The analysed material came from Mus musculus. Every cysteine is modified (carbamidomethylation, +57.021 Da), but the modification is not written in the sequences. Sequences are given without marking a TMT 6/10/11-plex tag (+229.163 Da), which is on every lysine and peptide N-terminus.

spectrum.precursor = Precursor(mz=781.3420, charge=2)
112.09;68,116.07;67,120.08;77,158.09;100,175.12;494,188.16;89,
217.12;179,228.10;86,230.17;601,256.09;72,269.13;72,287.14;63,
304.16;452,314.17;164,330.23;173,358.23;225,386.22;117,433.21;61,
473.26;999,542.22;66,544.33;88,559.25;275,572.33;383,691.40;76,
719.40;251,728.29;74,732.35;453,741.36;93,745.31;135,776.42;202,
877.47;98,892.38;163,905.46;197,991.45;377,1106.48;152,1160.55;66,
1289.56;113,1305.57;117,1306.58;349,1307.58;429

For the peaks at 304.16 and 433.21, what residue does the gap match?
A residue mass of 129.04, that of glutamate (E), matches the observed gap of 129.05.

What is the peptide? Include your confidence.
QDVFGEGS(+79.97)EER (0.99)

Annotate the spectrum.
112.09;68 immonium R-NH3,116.07;67 unassigned,120.08;77 immonium F,158.09;100 y1-NH3,175.12;494 y1,188.16;89 unassigned,
217.12;179 unassigned,228.10;86 unassigned,230.17;601 tag ion,256.09;72 unassigned,269.13;72 unassigned,287.14;63 y2-NH3,
304.16;452 y2,314.17;164 unassigned,330.23;173 a1,358.23;225 b1,386.22;117 unassigned,433.21;61 y3,
473.26;999 b2,542.22;66 unassigned,544.33;88 a3,559.25;275 y5-H3PO4,572.33;383 b3,691.40;76 a4,
719.40;251 b4,728.29;74 unassigned,732.35;453 prec-H3PO4++,741.36;93 unassigned,745.31;135 y7-H3PO4,776.42;202 b5,
877.47;98 a6,892.38;163 y8-H3PO4,905.46;197 b6,991.45;377 y9-H3PO4,1106.48;152 y10-H3PO4,1160.55;66 b9-H3PO4,
1289.56;113 unassigned,1305.57;117 unassigned,1306.58;349 unassigned,1307.58;429 unassigned

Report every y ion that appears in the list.
y1, y2 and y3.

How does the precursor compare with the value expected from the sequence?
From the calculated m/z, 781.3403, an error of +2.2 ppm follows.

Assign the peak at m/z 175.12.
That's y1 at m/z 175.12, in other words the last residue (R), charge 1+.